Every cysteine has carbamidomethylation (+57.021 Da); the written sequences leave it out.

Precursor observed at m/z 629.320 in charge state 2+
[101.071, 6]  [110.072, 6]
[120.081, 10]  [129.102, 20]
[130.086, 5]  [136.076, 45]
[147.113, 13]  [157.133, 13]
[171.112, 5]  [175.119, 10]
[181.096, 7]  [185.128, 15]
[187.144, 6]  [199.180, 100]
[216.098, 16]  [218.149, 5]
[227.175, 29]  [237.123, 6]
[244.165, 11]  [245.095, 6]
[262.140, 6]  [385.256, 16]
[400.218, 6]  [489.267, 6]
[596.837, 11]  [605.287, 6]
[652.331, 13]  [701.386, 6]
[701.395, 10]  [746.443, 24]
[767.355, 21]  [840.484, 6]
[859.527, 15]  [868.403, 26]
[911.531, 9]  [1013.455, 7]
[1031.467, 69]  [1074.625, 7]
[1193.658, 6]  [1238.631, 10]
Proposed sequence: LIYTDYNIDK
How sure: very high, 99%
PTMs: none | Share of listed intensity explained: 59% | Cleavages seen: 7 of 9
Labelled peaks:
[101.071, 6] [none]  [110.072, 6] [none]
[120.081, 10] [none]  [129.102, 20] [y1-H2O]
[130.086, 5] [y1-NH3]  [136.076, 45] [immonium Y]
[147.113, 13] [y1]  [157.133, 13] [none]
[171.112, 5] [none]  [175.119, 10] [none]
[181.096, 7] [none]  [185.128, 15] [none]
[187.144, 6] [none]  [199.180, 100] [a2]
[216.098, 16] [none]  [218.149, 5] [none]
[227.175, 29] [b2]  [237.123, 6] [none]
[244.165, 11] [none]  [245.095, 6] [none]
[262.140, 6] [y2]  [385.256, 16] [none]
[400.218, 6] [none]  [489.267, 6] [y4]
[596.837, 11] [none]  [605.287, 6] [none]
[652.331, 13] [y5]  [701.386, 6] [none]
[701.395, 10] [none]  [746.443, 24] [none]
[767.355, 21] [y6]  [840.484, 6] [none]
[859.527, 15] [none]  [868.403, 26] [y7]
[911.531, 9] [none]  [1013.455, 7] [y8-H2O]
[1031.467, 69] [y8]  [1074.625, 7] [none]
[1193.658, 6] [none]  [1238.631, 10] [none]

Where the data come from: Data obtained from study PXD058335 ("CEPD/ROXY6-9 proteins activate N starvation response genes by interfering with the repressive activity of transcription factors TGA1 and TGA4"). Material from Arabidopsis thaliana was analysed. Proximity labeling (TurboID) was used to identify proteins near the glutaredoxin-like protein ROXY9/CEPD in Arabidopsis roots, to understand how CEPDs activate nitrogen starvation response genes through TGA1/TGA4 transcription factors. Roots from UBQ10:HA2-TurboID-ROXY9 lines (cepd quadruple mutant background) and a UBQ10:HA2-TurboID control line, grown under full-nutrition or full-to-low nitrogen transfer regimes, were biotin-labeled in 4 independent experiments. Sample details: strain: Col-0; material: root; treatment: biotin 150 µM, 1 h; extract: streptavidin pull-down of biotinylated proteins. For digestion, trypsin was used. Data were collected on Q Exactive HF. Multiply charged fragments may be listed at their singly charged m/z, since the data were charge-deconvoluted.